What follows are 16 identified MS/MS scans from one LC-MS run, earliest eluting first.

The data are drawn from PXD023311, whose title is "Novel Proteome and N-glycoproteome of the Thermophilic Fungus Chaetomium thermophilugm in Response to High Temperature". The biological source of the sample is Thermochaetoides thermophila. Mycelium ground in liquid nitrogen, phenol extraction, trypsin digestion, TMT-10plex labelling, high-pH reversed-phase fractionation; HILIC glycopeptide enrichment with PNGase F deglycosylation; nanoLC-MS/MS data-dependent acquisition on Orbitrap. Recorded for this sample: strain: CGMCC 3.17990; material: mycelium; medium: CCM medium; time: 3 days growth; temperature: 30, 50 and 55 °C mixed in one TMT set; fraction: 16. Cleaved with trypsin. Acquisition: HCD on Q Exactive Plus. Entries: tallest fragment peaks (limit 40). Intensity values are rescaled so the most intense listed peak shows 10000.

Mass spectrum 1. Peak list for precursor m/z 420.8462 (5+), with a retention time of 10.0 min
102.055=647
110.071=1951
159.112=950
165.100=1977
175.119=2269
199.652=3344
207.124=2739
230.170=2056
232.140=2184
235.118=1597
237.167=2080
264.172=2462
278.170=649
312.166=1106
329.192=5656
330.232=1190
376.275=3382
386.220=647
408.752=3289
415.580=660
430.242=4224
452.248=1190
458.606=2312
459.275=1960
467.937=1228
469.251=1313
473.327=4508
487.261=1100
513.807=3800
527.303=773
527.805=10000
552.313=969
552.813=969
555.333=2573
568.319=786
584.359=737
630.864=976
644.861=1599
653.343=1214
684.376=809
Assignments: y1 = 175.12, y2 = 232.14, y3 = 329.19, y3 2+ = 165.10, y4 = 430.24, y5 = 487.26, b3 2+ = 408.75, b4 2+ = 459.28, b5 2+ = 527.81, b7 2+ = 644.86, b8 3+ = 467.94, y3-NH3 = 312.17, y5-H2O = 469.25, y6-H2O = 568.32, internal HP-CO = 207.12, internal HP = 235.12, immonium H = 110.07, intact tag = 230.17
Possible peptides:
1. [TMT6plex]-NK[TMT6plex]DTHPHIIVGTPGR | 0.99
Chemical formula: C87[13C]8H156N26[15N]2O25 | Precursor mass error: -2.8 ppm | Intensity explained: 56% | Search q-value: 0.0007 | Protein match: ATP-dependent RNA helicase SUB2 (CTHT_0012740, G0S189) | Precursor neutral mass: 2099.195 Da | Residues whose order the peaks leave open: N1-D3, P6-H7, I9-V10

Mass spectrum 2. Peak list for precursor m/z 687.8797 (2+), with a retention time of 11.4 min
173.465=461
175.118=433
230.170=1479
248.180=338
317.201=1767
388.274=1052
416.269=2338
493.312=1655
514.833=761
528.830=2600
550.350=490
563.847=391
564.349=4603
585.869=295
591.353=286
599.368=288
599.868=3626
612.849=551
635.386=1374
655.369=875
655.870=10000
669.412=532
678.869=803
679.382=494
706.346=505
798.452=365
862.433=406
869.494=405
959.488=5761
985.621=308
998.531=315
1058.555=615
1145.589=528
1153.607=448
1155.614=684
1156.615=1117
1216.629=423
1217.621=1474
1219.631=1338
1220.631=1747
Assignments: y1 = 175.12, y8 = 706.35, y10 = 862.43, y11 = 959.49, y12 = 1058.56, b1 = 317.20, b2 = 416.27, b5 = 669.41, a2 = 388.27, precursor-H2O 2+ = 678.87, intact tag = 230.17
Possible peptides:
1. [TMT6plex]-SVPGVAGGSASTR | 0.90
Chemical formula: C54[13C]4H100N17[15N]O20 | Precursor mass error: -1.3 ppm | Intensity explained: 29% | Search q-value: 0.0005 | Protein match: Pinin/SDK/MemA protein domain-containing protein (CTHT_0024660, G0S5L3) | Precursor neutral mass: 1373.745 Da | Residues whose order the peaks leave open: G4-V5, A6-T12

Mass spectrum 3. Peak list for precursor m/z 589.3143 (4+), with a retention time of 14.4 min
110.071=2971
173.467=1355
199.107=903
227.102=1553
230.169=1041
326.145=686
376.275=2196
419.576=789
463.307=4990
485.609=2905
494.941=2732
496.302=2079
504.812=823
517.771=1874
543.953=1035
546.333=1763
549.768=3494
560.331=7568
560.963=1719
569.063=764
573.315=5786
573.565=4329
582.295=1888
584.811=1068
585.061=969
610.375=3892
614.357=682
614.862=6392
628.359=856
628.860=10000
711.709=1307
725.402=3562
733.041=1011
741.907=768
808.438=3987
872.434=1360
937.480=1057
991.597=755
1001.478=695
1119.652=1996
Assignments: y1 = 376.28, y2 = 463.31, y3 = 610.38, y4 = 725.40, y5 = 872.43, y6 = 1001.48, y7 2+ = 549.77, b4 = 991.60, b4 2+ = 496.30, b5 = 1119.65, b5 2+ = 560.33, b6 2+ = 628.86, b6 3+ = 419.58, b8 2+ = 741.91, b8 3+ = 494.94, b9 3+ = 543.95, b10 3+ = 582.30, y5-CH4SO = 808.44, y6-CH4SO = 937.48, y7-CH4SO 2+ = 517.77, precursor-CH4SO 4+ = 573.32, precursor-H2O 4+ = 584.81, precursor-NH3 4+ = 585.06, internal PE-CO = 199.11, internal PE = 227.10, immonium H = 110.07, intact tag = 230.17, precursor-CH4SO 4+ 13C = 573.57
Possible peptides:
1. [TMT6plex]-K[TMT6plex]FQEQHPEM[Oxidation]DFSK[TMT6plex] | 0.99
Chemical formula: C97[13C]12H167N22[15N]3O30S | Precursor mass error: -2.7 ppm | Intensity explained: 79% | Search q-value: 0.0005 | Protein match: Nuclear movement protein nudC (CTHT_0060780, G0SF47) | Precursor neutral mass: 2353.228 Da | Residues whose order the peaks leave open: K1-E4

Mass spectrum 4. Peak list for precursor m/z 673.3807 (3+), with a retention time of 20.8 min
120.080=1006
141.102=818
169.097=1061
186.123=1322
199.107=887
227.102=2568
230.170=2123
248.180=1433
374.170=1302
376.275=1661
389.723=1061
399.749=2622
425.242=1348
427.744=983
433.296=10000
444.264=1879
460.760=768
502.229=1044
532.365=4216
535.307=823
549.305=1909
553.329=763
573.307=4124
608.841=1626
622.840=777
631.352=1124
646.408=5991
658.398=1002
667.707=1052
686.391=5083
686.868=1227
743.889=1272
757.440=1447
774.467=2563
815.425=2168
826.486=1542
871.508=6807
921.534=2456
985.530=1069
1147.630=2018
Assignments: y7 = 815.43, y9 = 985.53, b3 = 553.33, b6 2+ = 389.72, b7 2+ = 425.24, b8 2+ = 460.76, precursor-NH3 3+ = 667.71, intact tag = 230.17
Possible peptides:
1. [TMT6plex]-HVSPAGAAIGLPLTAEER | 0.90
Chemical formula: C86[13C]4H149N24[15N]O27 | Precursor mass error: +2.1 ppm | Intensity explained: 12% | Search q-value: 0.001 | Protein match: Putative bifunctional purine biosynthesis protein (CTHT_0057880, G0SCN7) | Precursor neutral mass: 2017.120 Da | Residues whose order the peaks leave open: H1-S3, P4-G6, G10-L11, P12-R18

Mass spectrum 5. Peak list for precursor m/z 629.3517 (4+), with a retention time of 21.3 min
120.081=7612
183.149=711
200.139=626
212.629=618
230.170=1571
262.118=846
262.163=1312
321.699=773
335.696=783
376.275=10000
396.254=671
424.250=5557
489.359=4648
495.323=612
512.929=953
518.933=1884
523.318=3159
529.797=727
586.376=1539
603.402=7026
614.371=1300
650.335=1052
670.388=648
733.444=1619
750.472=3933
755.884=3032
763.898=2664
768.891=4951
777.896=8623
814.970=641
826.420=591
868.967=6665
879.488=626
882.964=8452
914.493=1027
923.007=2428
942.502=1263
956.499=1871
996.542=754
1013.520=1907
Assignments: y1 = 376.28, y2 = 489.36, y3 = 603.40, y4 = 750.47, y12 2+ = 814.97, y13 2+ = 879.49, y14 2+ = 923.01, y15 2+ = 996.54, b2 = 424.25, b2 2+ = 212.63, b3 = 523.32, b3 2+ = 262.16, b4 = 670.39, b4 2+ = 335.70, b9 2+ = 650.34, b12 2+ = 777.90, b12 3+ = 518.93, b13 2+ = 826.42, b14 2+ = 882.96, b15 2+ = 956.50, b16 2+ = 1013.52, y3-NH3 = 586.38, y4-NH3 = 733.44, y14-NH3 2+ = 914.49, b12-H2O 2+ = 768.89, a2 = 396.25, a3 = 495.32, internal FN = 262.12, immonium F = 120.08, intact tag = 230.17
Possible peptides:
1. [TMT6plex]-GHVFSEEQRPGTPLFNIK[TMT6plex] | 0.99
Chemical formula: C109[13C]8H182N28[15N]2O31 | Precursor mass error: -0.8 ppm | Intensity explained: 82% | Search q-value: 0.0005 | Protein match: Elongation factor 2 (CTHT_0033570, G0S5T7) | Precursor neutral mass: 2513.378 Da | Residues whose order the peaks leave open: G1-H2, E7-R9, P10-T12

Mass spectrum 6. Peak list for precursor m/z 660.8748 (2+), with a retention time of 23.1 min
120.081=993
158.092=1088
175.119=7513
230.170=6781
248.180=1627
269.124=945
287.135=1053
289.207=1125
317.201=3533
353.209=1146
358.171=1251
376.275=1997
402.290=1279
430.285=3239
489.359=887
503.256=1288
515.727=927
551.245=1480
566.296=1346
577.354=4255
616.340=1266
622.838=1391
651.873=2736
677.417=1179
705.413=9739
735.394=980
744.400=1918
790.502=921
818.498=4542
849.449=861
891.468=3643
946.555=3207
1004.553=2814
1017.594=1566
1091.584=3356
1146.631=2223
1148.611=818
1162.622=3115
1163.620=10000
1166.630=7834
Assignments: y1 = 175.12, y4 = 503.26, y5 = 616.34, y6 = 744.40, y7 = 891.47, y8 = 1004.55, b1 = 317.20, b2 = 430.29, b3 = 577.35, b4 = 705.41, b5 = 818.50, b6 = 946.56, b7 = 1017.59, b8 = 1146.63, y1-NH3 = 158.09, y2-NH3 = 287.14, y3-NH3 = 358.17, a1 = 289.21, a2 = 402.29, a4 = 677.42, a5 = 790.50, precursor-H2O 2+ = 651.87, immonium F = 120.08, intact tag = 230.17
Possible peptides:
1. [TMT6plex]-SLFQIQAER | 0.99
Chemical formula: C56[13C]4H98N15[15N]O17 | Precursor mass error: -3.8 ppm | Intensity explained: 64% | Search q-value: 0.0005 | Protein match: UDP-N-acetylglucosamine diphosphorylase (CTHT_0058610, G0SCW5) | Precursor neutral mass: 1319.735 Da | Residues whose order the peaks leave open: none

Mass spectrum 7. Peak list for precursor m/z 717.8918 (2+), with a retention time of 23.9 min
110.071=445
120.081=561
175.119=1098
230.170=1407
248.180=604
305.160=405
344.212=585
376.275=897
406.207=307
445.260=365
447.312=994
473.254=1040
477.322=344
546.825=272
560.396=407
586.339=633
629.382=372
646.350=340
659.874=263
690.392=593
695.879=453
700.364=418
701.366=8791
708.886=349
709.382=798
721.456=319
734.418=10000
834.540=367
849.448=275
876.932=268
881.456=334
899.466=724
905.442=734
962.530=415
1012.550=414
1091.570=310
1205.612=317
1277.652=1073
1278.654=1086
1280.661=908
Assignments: y1 = 175.12, y6 = 734.42, y7 = 849.45, y8 = 962.53, y9 = 1091.57, b1 = 344.21, b2 = 473.25, b3 = 586.34, b4 = 701.37, b6 = 899.47, b7 = 1012.55, y2-NH3 = 305.16, y3-NH3 = 406.21, b6-H2O = 881.46, a2 = 445.26, precursor-H2O 2+ = 708.89, precursor-NH3 2+ = 709.38, immonium F = 120.08, intact tag = 230.17
Possible peptides:
1. [TMT6plex]-NELDPTLTFR | 0.99
Chemical formula: C61[13C]4H104N15[15N]O20 | Precursor mass error: -1.9 ppm | Intensity explained: 72% | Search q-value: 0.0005 | Protein match: Succinate dehydrogenase [ubiquinone] iron-sulfur subunit, mitochondrial (CTHT_0054850, G0SBU7) | Precursor neutral mass: 1433.769 Da | Residues whose order the peaks leave open: P5-T6, T8-F9

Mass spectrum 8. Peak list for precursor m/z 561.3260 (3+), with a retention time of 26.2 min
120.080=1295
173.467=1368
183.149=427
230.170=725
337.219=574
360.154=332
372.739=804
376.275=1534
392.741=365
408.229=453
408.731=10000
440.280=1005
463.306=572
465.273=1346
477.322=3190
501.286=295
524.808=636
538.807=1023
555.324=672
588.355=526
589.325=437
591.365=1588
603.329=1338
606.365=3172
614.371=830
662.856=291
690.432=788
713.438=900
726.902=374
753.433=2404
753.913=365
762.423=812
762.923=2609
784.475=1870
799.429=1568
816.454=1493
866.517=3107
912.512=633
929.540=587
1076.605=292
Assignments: y1 = 376.28, y2 = 477.32, y3 = 606.37, y4 = 753.43, y5 = 866.52, b5 = 816.45, b5 2+ = 408.73, b6 = 929.54, b6 2+ = 465.27, b7 = 1076.61, b7 2+ = 538.81, b8 2+ = 603.33, y3-H2O = 588.36, b2-NH3 = 440.28, b5-NH3 = 799.43, b6-NH3 = 912.51, precursor-H2O 3+ = 555.32, internal PFD = 360.15, immonium F = 120.08, intact tag = 230.17
Possible peptides:
1. [TMT6plex]-RAPFDLFETK[TMT6plex] | 0.99
Chemical formula: C73[13C]8H126N16[15N]2O20 | Precursor mass error: -2.6 ppm | Intensity explained: 69% | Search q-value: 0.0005 | Protein match: Heat shock protein hsp90-like protein (CTHT_0068330, G0SH15) | Precursor neutral mass: 1680.956 Da | Residues whose order the peaks leave open: R1-D5
Likely also present: [TMT6plex]-AAELVAPIVGASK[TMT6plex] (3+, m/z 562.02): y2 = 463.31, b3 = 501.29, y4 = 591.37, b4 = 614.37, y5 = 690.43, b5 = 713.44, b6 = 784.48

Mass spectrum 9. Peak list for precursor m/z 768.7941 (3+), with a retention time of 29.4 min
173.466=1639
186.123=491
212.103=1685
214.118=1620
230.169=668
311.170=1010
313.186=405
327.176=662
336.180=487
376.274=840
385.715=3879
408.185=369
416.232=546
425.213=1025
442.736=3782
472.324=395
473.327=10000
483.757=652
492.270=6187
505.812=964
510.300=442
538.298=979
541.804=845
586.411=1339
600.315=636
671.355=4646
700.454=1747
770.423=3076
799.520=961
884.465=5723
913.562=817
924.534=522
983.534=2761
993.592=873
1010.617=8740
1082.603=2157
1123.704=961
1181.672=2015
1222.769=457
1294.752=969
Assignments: y1 = 376.27, y2 = 473.33, y3 = 586.41, y4 = 700.45, y5 = 799.52, y6 = 913.56, y7 = 1010.62, y7 2+ = 505.81, y8 = 1123.70, y9 = 1222.77, b2 = 416.23, b4 = 600.32, b5 = 671.36, b6 = 770.42, b7 = 884.47, b8 = 983.53, b9 = 1082.60, b10 = 1181.67, b11 = 1294.75, y7-NH3 = 993.59, internal VN-CO = 186.12, internal PN = 212.10, internal VN = 214.12, internal PNV = 311.17, internal VNV = 313.19, internal PNVN = 425.21, internal PNVNL = 538.30, intact tag = 230.17
Possible peptides:
1. [TMT6plex]-DAPSAVNVVVIPNVNLPK[TMT6plex] | 0.99
Chemical formula: C99[13C]8H180N24[15N]2O29 | Precursor mass error: -0.6 ppm | Intensity explained: 75% | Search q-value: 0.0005 | Protein match: Uncharacterized protein (CTHT_0012320, G0S147) | Precursor neutral mass: 2303.360 Da | Residues whose order the peaks leave open: D1-A2, P3-S4

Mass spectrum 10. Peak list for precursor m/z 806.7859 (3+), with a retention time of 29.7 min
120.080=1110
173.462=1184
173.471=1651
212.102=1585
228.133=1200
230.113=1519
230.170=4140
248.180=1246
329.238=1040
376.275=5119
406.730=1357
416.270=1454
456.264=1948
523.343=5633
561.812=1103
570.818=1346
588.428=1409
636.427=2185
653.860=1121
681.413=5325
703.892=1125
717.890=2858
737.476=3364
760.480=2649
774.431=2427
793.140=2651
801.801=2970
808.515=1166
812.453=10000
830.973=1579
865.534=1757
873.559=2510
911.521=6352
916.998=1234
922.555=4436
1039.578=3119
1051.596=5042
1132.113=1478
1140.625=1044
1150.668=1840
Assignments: y1 = 376.28, y2 = 523.34, y3 = 636.43, y4 = 737.48, y5 = 808.52, y6 = 865.53, y7 = 922.56, y8 = 1051.60, y9 = 1150.67, b1 = 329.24, b2 = 416.27, b5 = 681.41, b6 = 812.45, b7 = 911.52, b8 = 1039.58, b9 = 1140.63, internal QT-H2O = 212.10, internal VQ = 228.13, internal QT = 230.11, immonium F = 120.08, intact tag = 230.17
Possible peptides:
1. [TMT6plex]-VSPPAMVQTQVEGGATLFK[TMT6plex] | 0.99
Chemical formula: C103[13C]8H182N24[15N]2O31S | Precursor mass error: -1.5 ppm | Intensity explained: 67% | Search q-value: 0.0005 | Protein match: asparagine--tRNA ligase (CTHT_0069950, G0SHG6) | Precursor neutral mass: 2417.336 Da | Residues whose order the peaks leave open: P3-A5

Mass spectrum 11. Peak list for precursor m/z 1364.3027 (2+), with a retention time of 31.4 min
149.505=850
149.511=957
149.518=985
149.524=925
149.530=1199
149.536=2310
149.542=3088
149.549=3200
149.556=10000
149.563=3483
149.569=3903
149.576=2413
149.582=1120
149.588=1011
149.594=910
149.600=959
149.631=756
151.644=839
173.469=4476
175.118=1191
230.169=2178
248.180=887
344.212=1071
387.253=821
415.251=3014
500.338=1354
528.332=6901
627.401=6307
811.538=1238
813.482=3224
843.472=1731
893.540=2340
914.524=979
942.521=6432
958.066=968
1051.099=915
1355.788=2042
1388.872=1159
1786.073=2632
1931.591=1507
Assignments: y1 = 175.12, y7 = 811.54, y10 = 1388.87, y14 = 1786.07, y14 2+ = 893.54, y15 2+ = 958.07, y16 2+ = 1051.10, b1 = 344.21, b2 = 415.25, b3 = 528.33, b4 = 627.40, b5 = 813.48, b6 = 942.52, a2 = 387.25, a3 = 500.34, a6 = 914.52, precursor-NH3 2+ = 1355.79, intact tag = 230.17
Possible peptides:
1. [TMT6plex]-NALVWEPTAQGYK[TMT6plex]PTLVLLR | 0.90
Chemical formula: C122[13C]8H209N29[15N]2O32 | Precursor mass error: +0.7 ppm | Intensity explained: 49% | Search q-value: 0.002 | Protein match: Actin-related protein 2/3 complex subunit (CTHT_0054040, G0SBL8) | Precursor neutral mass: 2726.591 Da | Residues whose order the peaks leave open: P7-Q10, G11-K13, P14-L19

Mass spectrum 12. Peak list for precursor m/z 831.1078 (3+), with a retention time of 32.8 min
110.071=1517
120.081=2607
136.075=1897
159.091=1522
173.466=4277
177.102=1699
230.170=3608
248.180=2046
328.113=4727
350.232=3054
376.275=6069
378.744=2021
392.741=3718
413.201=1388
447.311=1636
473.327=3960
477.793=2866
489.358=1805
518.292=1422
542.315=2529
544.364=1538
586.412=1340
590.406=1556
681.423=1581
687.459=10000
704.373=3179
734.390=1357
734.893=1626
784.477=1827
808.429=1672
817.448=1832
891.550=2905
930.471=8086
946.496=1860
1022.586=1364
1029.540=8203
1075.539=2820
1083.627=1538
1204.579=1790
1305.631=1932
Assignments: y1 = 376.28, y2 = 489.36, y3 = 590.41, y4 = 687.46, y6 = 891.55, y7 = 1022.59, b7 = 930.47, b8 = 1029.54, internal PDD = 328.11, immonium F = 120.08, intact tag = 230.17
Possible peptides:
1. [TMT6plex]-IDATANDVPDDIMGFPTIK[TMT6plex] | 0.90
Chemical formula: C105[13C]8H181N23[15N]2O35S | Precursor mass error: -2.6 ppm | Intensity explained: 45% | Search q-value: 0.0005 | Protein match: Protein disulfide-isomerase (CTHT_0067360, G0SGS2) | Precursor neutral mass: 2490.302 Da | Residues whose order the peaks leave open: I1-D7, P9-I12, G14-F15

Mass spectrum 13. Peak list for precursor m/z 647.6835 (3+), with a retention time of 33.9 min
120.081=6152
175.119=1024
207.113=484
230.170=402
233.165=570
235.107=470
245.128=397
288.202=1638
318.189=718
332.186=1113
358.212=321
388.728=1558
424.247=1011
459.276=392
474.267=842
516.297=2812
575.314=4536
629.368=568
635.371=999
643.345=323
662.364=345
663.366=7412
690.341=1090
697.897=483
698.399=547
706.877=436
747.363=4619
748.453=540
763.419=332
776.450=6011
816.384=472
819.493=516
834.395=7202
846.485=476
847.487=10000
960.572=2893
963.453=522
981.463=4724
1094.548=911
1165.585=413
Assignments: y1 = 175.12, y2 = 288.20, y4 = 474.27, y5 = 575.31, y6 = 690.34, y7 = 747.36, y8 = 834.40, y9 = 981.46, y10 = 1094.55, y11 = 1165.59, b2 = 459.28, b3 = 516.30, b4 = 663.37, b5 = 776.45, b6 = 847.49, b7 = 960.57, y8-H2O = 816.38, y9-H2O = 963.45, a4 = 635.37, a5 = 748.45, a6 = 819.49, internal FS-CO = 207.11, internal FS = 235.11, immonium F = 120.08, intact tag = 230.17
Possible peptides:
1. [TMT6plex]-TQGFLALFSGDTGEIR | 0.90
Chemical formula: C84[13C]4H138N21[15N]O27 | Precursor mass error: +4.1 ppm | Intensity explained: 88% | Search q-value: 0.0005 | Protein match: RuvB-like helicase (CTHT_0006170, G0RYC2) | Precursor neutral mass: 1940.029 Da | Residues whose order the peaks leave open: T1-Q2, G13-E14

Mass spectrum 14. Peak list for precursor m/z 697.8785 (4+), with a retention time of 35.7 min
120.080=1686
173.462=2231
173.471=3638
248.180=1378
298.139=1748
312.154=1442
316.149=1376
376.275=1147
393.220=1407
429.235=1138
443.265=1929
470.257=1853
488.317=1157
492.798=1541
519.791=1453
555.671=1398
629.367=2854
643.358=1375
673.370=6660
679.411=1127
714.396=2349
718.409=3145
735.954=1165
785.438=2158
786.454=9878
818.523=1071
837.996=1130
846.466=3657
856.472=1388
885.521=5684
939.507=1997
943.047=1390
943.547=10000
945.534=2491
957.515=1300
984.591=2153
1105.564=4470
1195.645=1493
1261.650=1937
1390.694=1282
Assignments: y4 = 488.32, y6 = 718.41, y7 = 846.47, y8 = 945.53, y9 = 1105.56, y11 = 1261.65, y12 = 1390.69, b5 = 673.37, b6 = 786.45, b7 = 885.52, b8 = 984.59, internal VDT-H2O = 298.14, internal VDT = 316.15
Possible peptides:
1. [TMT6plex]-VTDGALVVVDTVEGVC[Carbamidomethyl]VQTETVLR | 0.90
Chemical formula: C117[13C]4H207N30[15N]O41S | Precursor mass error: -1.5 ppm | Intensity explained: 46% | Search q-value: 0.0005 | Protein match: Elongation factor 2 (CTHT_0033570, G0S5T7) | Precursor neutral mass: 2787.485 Da | Residues whose order the peaks leave open: V1-A5, V9-V12, G14-V15, T19-E20, T21-R24

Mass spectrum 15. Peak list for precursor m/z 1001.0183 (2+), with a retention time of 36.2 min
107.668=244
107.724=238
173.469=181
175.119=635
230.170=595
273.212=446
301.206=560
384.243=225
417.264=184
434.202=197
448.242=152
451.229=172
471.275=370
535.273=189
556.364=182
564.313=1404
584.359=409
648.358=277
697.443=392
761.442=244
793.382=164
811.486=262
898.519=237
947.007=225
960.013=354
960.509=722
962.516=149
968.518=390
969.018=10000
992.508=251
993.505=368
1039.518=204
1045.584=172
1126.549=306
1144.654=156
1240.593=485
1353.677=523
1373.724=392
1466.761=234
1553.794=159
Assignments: y1 = 175.12, y3 = 451.23, y4 = 564.31, y6 = 793.38, y8 = 1039.52, y9 = 1126.55, y10 = 1240.59, y11 = 1353.68, y12 = 1466.76, y13 = 1553.79, b1 = 301.21, b2 = 448.24, b3 = 535.27, b4 = 648.36, b5 = 761.44, b7 = 962.52, y3-NH3 = 434.20, b2-CH4SO = 384.24, b3-CH4SO = 471.28, b4-CH4SO = 584.36, b5-CH4SO = 697.44, b6-CH4SO = 811.49, b7-CH4SO = 898.52, b8-CH4SO = 1045.58, b9-CH4SO = 1144.65, b11-CH4SO = 1373.72, a1 = 273.21, precursor-CH4SO 2+ = 969.02, precursor-NH3 2+ = 992.51, intact tag = 230.17
Possible peptides:
1. [TMT6plex]-AM[Oxidation]SILNSFVNDIFER | 0.99
Chemical formula: C86[13C]4H142N21[15N]O27S | Precursor mass error: -1.0 ppm | Intensity explained: 87% | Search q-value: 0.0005 | Protein match: Histone H2B (CTHT_0048210, G0SAY2) | Precursor neutral mass: 2000.022 Da | Residues whose order the peaks leave open: F8-V9, N10-D11, F13-E14

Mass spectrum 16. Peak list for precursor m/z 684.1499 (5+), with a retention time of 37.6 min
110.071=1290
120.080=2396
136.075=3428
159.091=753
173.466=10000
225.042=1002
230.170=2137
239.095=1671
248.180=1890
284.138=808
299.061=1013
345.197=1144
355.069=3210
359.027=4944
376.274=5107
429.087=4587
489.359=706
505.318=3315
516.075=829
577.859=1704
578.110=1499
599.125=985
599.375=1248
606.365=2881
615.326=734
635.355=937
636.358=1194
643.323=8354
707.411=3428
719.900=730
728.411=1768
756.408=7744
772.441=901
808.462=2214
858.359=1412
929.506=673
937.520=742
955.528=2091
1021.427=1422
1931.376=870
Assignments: y1 = 376.27, y2 = 505.32, y3 = 606.37, y4 = 707.41, y5 = 808.46, y6 = 955.53, b1 = 345.20, b4 = 643.32, b5 = 756.41, y6-H2O = 937.52, a4 = 615.33, a5 = 728.41, internal PW = 284.14, immonium F = 120.08, immonium Y = 136.08, immonium W = 159.09, intact tag = 230.17
Possible peptides:
1. [TMT6plex]-DPSNIPWSETGAEYIVESTGVFTTTEK[TMT6plex] | 0.90
Chemical formula: C147[13C]8H236N32[15N]2O52 | Precursor mass error: +1.6 ppm | Intensity explained: 52% | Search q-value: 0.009 | Protein match: Glyceraldehyde-3-phosphate dehydrogenase (CTHT_0004880, G0RXZ8) | Precursor neutral mass: 3415.713 Da | Residues whose order the peaks leave open: P2-N4, P6-V21